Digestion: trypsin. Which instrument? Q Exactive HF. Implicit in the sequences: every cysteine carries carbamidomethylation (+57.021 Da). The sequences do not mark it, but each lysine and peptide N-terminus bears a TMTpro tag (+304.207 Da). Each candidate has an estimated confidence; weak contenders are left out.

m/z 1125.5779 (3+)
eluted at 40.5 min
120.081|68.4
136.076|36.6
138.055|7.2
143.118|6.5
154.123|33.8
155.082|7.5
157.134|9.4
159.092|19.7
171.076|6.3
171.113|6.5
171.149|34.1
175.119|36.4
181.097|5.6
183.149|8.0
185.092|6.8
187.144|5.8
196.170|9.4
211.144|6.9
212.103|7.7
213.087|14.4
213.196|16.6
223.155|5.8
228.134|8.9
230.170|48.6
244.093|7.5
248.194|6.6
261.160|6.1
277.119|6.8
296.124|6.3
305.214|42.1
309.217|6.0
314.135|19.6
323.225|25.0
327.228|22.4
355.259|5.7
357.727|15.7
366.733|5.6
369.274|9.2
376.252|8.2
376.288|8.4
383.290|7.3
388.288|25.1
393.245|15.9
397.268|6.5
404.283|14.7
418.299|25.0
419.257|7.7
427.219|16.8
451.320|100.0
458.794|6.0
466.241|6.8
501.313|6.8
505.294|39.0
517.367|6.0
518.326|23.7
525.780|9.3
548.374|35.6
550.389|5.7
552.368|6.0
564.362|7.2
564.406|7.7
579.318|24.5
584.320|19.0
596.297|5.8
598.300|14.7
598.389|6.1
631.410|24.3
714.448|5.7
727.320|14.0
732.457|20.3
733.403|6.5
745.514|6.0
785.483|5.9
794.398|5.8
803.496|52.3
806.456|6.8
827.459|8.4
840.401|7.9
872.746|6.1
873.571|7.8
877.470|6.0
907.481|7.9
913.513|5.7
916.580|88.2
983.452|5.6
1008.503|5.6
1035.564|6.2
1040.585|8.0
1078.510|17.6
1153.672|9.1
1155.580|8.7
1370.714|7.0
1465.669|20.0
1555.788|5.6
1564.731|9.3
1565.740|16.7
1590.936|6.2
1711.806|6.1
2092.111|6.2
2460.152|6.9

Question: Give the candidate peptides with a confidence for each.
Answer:
#1 NVLTAIPSELFSSFVNCLTHLTCSFGR, probability 99%

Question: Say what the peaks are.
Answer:
immonium F: 120.081
y1: 175.119
internal PSE-H2O: 296.124
tag ion: 305.214
internal PSE: 314.135
b1: 419.257
internal IPSE: 427.219
y4: 466.241
b2: 518.326
y10 2+: 596.297
b3: 631.410
b4-H2O: 714.448
y6: 727.320
b4: 732.457
b5-H2O: 785.483
b5: 803.496
y7: 840.401
b6: 916.580
y9: 1078.510
y12: 1465.669
y13: 1564.731
y13 M+1: 1565.740
y14: 1711.806